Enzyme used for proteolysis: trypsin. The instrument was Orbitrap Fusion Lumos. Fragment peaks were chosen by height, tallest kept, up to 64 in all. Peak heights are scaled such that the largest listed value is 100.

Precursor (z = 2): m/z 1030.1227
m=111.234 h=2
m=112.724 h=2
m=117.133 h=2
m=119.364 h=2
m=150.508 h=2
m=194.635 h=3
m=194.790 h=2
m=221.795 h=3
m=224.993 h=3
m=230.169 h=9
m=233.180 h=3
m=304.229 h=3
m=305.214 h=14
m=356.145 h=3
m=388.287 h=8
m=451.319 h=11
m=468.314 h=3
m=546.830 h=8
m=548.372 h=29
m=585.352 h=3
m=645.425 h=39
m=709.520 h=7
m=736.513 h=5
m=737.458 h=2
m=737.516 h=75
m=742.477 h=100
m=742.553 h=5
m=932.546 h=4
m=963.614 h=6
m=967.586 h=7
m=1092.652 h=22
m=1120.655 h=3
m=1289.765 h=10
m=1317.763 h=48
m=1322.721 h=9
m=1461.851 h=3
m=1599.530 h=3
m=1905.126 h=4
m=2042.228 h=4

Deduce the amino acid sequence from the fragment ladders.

In neutral form, the 2+ precursor at m/z 1030.1227 has a mass of 2058.231 Da.

y series, C-terminal residue first, counted from water plus a proton (19.018):
y1 451.319: +432.301 = K(+304.21)
y2 548.372: +97.053 = P
y3 645.425: +97.053 = P
y4 742.477: +97.052 = P
y6 967.586: +225.109 = possibly P + Q
y? 1322.721: +355.135 = residues not identified by this step
From the end of the y ladder to the whole peptide (MH+): 736.52 = K(+304.21) with the terminal +304.21

The b-ion series, read from the N-terminus, with a start of 1.007 (one proton):
b1 737.516: +736.509 = K(+304.21) with the terminal +304.21
b3 963.614: +226.098 = possibly E + P
b4 1092.652: +129.038 = E
b6 1317.763: +225.111 = possibly P + Q

Putting the steps together: [+304.2071]-K[+304.2071][gap 226.098]E[gap 225.111]PPPK[+304.2071]. This is not a full sequence.

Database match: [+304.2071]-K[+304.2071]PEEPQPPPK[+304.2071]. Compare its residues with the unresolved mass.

- PE: calculated 226.095, observed 226.098
- PQ: calculated 225.111, observed 225.111
Calculated mass 2058.230 Da; observed 2058.231 Da.

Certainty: almost certain, 99%
Fragment annotation:
451.319  y1
548.372  y2
645.425  y3
742.477  y4
967.586  y6
1322.721  y9
737.516  b1
963.614  b3
1092.652  b4
1317.763  b6
709.520  a1
1289.765  a6
356.145  internal PEE
305.214  whole tag